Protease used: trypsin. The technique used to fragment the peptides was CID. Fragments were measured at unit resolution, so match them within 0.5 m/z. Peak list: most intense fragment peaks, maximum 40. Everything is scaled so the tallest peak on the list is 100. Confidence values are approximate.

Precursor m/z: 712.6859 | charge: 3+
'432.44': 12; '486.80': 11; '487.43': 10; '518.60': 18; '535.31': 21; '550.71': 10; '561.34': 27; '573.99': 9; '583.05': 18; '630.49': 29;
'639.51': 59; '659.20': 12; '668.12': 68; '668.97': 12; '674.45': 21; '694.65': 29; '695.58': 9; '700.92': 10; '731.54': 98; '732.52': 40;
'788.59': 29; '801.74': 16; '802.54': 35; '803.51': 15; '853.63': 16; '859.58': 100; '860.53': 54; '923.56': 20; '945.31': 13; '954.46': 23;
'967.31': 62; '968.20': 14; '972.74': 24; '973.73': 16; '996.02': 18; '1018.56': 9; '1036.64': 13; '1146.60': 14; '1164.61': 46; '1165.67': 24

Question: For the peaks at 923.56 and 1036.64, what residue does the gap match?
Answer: Gap of 113.08 observed, consistent with residue mass 113.08 for leucine or isoleucine (L/I).

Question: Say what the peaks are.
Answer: {"432.44": "y4", "561.34": "y5", "674.45": "y6", "731.54": "y7", "802.54": "y8", "859.58": "y9", "972.74": "y10", "486.80": "y10++", "801.74": "y16++", "535.31": "b5", "923.56": "b9", "1036.64": "b10", "1164.61": "b11", "583.05": "b11++", "639.51": "b12++", "668.12": "b13++", "788.59": "b16++", "967.31": "b19++", "1146.60": "b11-H2O", "573.99": "b11-H2O++", "630.49": "b12-H2O++", "694.65": "b14-H2O++", "732.52": "y7 13C", "803.51": "y8 13C", "860.53": "y9 13C", "973.73": "y10 13C", "1165.67": "b11 13C"}

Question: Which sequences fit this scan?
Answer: {"TQSAFSEDGLQIGAGLEDLGK": "99%"}

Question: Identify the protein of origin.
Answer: NifU homolog involved in Fe-S cluster formation (SAMN02745229_00014, A0A1M5PK12, Butyrivibrio fibrisolvens), residues 125 to 145.

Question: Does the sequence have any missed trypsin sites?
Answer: No, none.

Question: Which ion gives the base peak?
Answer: The signal at m/z 859.58 corresponds to y9, namely the last 9 residues (GAGLEDLGK), charge 1+.

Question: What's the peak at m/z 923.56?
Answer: m/z 923.56 is assigned as b9, that is, the first 9 residues (TQSAFSEDG), charge 1+.